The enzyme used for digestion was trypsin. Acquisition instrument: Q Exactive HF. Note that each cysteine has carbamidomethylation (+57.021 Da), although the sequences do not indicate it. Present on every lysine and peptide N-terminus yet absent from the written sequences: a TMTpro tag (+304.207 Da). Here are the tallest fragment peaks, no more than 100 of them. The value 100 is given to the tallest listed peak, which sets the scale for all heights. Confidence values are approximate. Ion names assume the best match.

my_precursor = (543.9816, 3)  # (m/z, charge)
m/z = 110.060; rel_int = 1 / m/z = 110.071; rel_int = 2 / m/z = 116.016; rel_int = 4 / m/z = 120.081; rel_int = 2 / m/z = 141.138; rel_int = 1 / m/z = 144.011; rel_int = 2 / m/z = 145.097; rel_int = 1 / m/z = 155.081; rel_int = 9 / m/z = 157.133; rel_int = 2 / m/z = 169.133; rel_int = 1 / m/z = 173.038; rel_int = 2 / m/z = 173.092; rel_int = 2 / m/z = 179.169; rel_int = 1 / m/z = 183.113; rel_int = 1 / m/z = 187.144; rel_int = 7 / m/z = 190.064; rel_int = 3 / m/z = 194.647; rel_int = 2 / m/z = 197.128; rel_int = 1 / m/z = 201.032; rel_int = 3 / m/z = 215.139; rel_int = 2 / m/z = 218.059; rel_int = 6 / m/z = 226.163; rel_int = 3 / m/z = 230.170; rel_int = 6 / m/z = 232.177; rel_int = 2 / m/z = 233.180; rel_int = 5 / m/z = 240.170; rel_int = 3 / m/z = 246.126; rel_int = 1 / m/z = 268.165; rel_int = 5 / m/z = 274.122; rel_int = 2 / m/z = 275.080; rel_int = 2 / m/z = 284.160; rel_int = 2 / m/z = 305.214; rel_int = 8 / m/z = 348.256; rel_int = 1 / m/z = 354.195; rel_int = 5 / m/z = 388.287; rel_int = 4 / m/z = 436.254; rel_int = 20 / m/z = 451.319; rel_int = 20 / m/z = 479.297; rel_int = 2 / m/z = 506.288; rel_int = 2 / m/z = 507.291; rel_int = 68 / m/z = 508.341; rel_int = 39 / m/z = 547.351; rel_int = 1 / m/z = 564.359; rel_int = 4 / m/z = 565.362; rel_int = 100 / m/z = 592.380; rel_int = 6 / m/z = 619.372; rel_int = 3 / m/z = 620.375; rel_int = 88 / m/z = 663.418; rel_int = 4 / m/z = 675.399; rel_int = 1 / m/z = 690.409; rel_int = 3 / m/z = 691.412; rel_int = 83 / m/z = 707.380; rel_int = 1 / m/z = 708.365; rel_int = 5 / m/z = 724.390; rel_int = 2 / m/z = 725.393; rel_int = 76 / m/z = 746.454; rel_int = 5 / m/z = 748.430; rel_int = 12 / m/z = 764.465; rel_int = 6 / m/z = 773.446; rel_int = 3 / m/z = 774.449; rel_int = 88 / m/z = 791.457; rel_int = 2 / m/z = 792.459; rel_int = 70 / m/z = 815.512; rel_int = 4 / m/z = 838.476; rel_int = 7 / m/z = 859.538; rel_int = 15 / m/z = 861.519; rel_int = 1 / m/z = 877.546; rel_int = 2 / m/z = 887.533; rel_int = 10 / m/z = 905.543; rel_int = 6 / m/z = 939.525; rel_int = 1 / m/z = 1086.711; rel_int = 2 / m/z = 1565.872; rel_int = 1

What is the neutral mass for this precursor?
1628.923 Da, where the mass equals 3 times (m/z − 1.00728).

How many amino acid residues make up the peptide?
10 residues long.

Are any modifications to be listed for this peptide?
No.

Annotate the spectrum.
mz,ion
451.32,y1
226.16,y1^2
508.34,y2
565.36,y3
725.39,y4
838.48,y5
939.53,y6
436.25,b1
507.29,b2
620.38,b3
691.41,b4
792.46,b5
905.54,b6
547.35,y3-H2O
707.38,y4-H2O
708.37,y4-NH3
774.45,b5-H2O
887.53,b6-H2O
479.30,a2
592.38,a3
663.42,a4
764.47,a5
877.55,a6
145.10,AT-CO internal
155.08,AT-H2O internal
173.09,AT internal
187.14,TL-CO internal
190.06,CG-CO internal
197.13,TL-H2O internal
215.14,TL internal
218.06,CG internal
246.13,LC-CO internal
274.12,LC internal
275.08,CGG internal
305.21,whole tag

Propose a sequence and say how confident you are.
MALATLCGGK (prob. 99%)